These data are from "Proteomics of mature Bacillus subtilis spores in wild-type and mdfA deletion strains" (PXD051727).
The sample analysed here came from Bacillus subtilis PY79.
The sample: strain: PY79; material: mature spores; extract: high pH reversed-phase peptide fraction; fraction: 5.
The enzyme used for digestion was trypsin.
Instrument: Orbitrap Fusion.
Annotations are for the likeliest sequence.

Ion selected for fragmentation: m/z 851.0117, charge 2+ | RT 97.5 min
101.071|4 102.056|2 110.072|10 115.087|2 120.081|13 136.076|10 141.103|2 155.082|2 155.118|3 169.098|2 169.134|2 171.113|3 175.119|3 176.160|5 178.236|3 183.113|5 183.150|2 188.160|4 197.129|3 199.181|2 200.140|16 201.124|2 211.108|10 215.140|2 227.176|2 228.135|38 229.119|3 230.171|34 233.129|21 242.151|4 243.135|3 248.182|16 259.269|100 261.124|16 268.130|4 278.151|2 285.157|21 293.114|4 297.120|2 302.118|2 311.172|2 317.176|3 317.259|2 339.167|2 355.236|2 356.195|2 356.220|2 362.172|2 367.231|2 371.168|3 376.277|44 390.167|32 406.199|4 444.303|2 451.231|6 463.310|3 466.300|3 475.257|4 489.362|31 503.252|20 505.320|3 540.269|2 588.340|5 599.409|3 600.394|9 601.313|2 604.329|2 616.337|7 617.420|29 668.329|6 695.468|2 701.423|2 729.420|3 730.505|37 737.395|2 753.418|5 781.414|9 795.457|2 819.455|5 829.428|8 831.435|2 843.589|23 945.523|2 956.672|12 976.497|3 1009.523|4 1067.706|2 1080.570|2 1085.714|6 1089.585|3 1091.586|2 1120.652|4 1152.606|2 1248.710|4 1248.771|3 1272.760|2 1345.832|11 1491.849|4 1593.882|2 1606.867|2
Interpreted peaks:
y1 376.277
y2 489.362
y3 617.420
y4 730.505
y5 843.589
y6 956.672
y7 1085.714
y8 1248.771
y9 1345.832
b2 228.135
b3 285.157
b4 356.195
y3-H2O 599.409
y3-NH3 600.394
y7-H2O 1067.706
b2-NH3 211.108
b3-NH3 268.130
b4-NH3 339.167
a2 200.140
internal LGA 242.151
internal LLQ 355.236
internal ELL 356.220
internal PYE 390.167
internal YEL 406.199
internal PYEL 503.252
internal PYELL 616.337
internal PYELLL 729.420
Q immonium 101.071
E immonium 102.056
Y immonium 136.076
tag ion 230.171
Best candidate: NLGAPYELLLQIK(tmt) - 0.99
Modifications: a TMT 6/10/11-plex tag on K13 | Precursor mass error: +0.8 ppm | Share of listed intensity explained: 54% | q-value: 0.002 | Protein's organism: Bacillus subtilis | Precursor neutral mass: 1700.009 Da | Stretches of unproven order: N1-L2